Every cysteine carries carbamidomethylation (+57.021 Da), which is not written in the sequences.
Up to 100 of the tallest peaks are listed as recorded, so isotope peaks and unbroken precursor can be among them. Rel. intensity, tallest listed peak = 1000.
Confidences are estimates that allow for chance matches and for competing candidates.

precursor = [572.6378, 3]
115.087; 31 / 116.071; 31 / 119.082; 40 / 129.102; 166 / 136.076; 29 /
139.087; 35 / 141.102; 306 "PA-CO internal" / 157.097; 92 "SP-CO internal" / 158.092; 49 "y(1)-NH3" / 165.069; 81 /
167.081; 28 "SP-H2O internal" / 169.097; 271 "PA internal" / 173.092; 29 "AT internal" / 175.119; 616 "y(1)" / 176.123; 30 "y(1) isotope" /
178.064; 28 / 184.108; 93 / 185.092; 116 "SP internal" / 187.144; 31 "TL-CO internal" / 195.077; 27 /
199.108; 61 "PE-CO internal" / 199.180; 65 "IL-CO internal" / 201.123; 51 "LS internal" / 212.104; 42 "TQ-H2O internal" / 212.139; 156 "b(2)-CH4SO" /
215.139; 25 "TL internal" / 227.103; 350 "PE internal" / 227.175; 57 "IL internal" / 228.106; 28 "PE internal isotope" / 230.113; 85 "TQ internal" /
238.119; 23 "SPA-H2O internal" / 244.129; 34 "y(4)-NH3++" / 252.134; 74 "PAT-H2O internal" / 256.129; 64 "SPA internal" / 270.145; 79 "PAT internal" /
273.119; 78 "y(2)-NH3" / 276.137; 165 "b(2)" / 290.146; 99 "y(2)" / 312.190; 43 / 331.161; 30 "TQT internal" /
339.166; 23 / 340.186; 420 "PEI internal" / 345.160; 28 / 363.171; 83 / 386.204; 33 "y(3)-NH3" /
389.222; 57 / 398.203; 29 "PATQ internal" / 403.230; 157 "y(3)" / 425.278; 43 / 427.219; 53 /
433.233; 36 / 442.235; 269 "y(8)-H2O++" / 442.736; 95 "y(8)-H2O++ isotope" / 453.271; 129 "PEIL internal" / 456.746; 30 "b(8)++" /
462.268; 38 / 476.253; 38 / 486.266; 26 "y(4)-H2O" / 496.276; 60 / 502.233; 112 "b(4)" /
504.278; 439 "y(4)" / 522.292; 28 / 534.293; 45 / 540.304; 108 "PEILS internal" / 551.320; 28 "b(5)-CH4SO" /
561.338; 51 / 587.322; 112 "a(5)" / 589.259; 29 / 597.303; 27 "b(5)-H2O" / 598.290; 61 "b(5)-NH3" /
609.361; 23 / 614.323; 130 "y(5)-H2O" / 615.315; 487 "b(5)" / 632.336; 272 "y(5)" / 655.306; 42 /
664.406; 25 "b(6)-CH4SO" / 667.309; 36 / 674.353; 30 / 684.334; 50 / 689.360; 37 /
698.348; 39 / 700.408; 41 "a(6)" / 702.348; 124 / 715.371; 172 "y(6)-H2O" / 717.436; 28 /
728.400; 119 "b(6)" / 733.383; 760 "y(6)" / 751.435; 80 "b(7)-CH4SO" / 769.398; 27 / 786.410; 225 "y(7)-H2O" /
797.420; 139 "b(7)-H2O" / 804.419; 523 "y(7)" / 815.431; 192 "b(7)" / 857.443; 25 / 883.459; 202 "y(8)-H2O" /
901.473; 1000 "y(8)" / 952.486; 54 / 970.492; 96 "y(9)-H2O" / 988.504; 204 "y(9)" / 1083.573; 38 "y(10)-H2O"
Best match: M[Oxidation]KPEILSPATQTLDR, probability 98%
Error: -0.5 ppm
Matched intensity: 85%
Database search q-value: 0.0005
Termini: one end was not made by the enzyme
Stretches of unproven order: M1-K2, P3-E4

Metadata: Species listed for the study: Spodoptera frugiperda and Trichoplusia ni. Sample conditions: strain: Sf21; material: cells; extract: tryptic peptides, high pH reversed-phase prefractionated; method: MaxQuant Andromeda peak list, HCD FTMS. Protease for the digest: trypsin. Fragment m/z values are singly charged equivalents where a charge could be assigned, and as recorded otherwise.